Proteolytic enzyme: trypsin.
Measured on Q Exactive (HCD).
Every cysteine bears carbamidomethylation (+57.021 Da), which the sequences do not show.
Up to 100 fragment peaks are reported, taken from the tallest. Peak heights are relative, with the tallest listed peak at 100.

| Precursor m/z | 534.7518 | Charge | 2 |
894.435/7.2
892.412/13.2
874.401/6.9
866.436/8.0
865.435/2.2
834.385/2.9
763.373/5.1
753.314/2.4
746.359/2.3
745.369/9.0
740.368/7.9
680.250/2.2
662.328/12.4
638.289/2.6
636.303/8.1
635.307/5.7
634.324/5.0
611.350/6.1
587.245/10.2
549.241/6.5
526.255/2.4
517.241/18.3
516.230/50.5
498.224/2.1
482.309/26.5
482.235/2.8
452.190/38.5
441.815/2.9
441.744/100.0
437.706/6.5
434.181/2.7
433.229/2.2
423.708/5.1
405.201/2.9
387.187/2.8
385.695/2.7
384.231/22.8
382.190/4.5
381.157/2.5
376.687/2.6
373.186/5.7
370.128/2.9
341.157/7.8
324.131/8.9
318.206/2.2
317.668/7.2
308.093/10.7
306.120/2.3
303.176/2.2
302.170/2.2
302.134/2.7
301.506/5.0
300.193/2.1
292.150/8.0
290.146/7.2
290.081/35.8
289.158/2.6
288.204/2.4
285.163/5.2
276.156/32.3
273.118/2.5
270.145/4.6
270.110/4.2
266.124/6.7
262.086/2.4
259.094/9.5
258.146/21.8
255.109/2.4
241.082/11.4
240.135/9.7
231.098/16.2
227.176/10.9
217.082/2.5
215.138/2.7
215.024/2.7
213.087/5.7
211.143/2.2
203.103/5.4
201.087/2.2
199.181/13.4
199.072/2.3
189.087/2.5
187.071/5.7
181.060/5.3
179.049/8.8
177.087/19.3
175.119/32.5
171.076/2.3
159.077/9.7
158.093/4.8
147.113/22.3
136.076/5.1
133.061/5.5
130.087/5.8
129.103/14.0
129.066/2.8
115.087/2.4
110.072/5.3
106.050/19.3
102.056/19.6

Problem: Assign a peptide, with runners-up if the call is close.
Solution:
1. ADHQPLTEAS (firm, 99%)

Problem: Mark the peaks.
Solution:
* 452.190 = b4
* 102.056 = imm. E
* 106.050 = y1
* 177.087 = y2
* 892.412 = b8
* 662.328 = b6
* 159.077 = a2
* 745.369 = y7
* 324.131 = b3
* 874.401 = b8-H2O
* 266.124 = b5-H2O++
* 549.241 = b5
* 437.706 = b8-H2O++
* 187.071 = b2
* 373.186 = b7-H2O++
* 110.072 = imm. H
* 763.373 = b7
* 382.190 = b7++
* 482.235 = b9++
* 434.181 = b4-H2O
* 302.134 = internal TEA
* 306.120 = b3-H2O

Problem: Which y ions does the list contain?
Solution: y1, y2 and y7.